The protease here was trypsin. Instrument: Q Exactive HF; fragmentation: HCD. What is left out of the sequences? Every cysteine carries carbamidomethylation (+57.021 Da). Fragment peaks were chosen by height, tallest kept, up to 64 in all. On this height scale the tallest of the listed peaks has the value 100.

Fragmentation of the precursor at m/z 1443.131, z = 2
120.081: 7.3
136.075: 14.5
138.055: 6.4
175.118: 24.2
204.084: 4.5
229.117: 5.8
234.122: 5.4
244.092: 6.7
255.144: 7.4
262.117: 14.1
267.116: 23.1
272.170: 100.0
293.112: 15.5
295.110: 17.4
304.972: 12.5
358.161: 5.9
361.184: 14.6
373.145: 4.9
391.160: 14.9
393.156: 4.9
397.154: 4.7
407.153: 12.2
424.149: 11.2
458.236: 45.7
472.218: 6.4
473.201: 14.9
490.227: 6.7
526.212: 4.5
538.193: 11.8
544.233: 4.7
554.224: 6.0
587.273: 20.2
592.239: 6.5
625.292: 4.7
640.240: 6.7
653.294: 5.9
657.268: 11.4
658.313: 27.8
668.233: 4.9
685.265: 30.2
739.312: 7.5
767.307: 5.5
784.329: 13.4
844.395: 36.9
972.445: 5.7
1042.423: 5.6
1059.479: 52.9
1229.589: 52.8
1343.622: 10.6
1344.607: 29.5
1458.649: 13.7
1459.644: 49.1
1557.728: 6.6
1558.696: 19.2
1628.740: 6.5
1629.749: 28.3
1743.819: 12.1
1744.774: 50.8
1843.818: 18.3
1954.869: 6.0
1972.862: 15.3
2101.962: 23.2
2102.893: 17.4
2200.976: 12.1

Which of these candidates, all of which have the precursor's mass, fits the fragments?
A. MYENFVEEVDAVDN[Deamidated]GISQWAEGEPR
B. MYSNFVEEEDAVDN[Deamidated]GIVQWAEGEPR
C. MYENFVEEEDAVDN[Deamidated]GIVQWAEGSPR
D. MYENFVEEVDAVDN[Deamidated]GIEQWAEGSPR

Answer: A

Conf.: firm
Peak labels:
- 175.118: y1
- 272.170: y2
- 458.236: y4
- 587.273: y5
- 658.313: y6
- 844.395: y7
- 972.445: y8
- 1059.479: y9
- 1229.589: y11
- 1344.607: y12
- 1459.644: y13
- 1558.696: y14
- 1629.749: y15
- 1744.774: y16
- 1843.818: y17
- 1972.862: y18
- 2101.962: y19
- 2200.976: y20
- 295.110: b2
- 424.149: b3
- 538.193: b4
- 685.265: b5
- 784.329: b6
- 1042.423: b8
- 255.144: y2-NH3
- 1954.869: y18-H2O
- 668.233: b5-NH3
- 767.307: b6-NH3
- 267.116: a2
- 657.268: a5
- 229.117: int VE
- 234.122: int NF-CO
- 244.092: int EN
- 262.117: int NF
- 293.112: int YE
- 358.161: int VEE
- 361.184: int NFV
- 391.160: int ENF
- 407.153: int YEN
- 490.227: int ENFV
- 554.224: int YENF
- 120.081: imm. F
- 136.075: imm. Y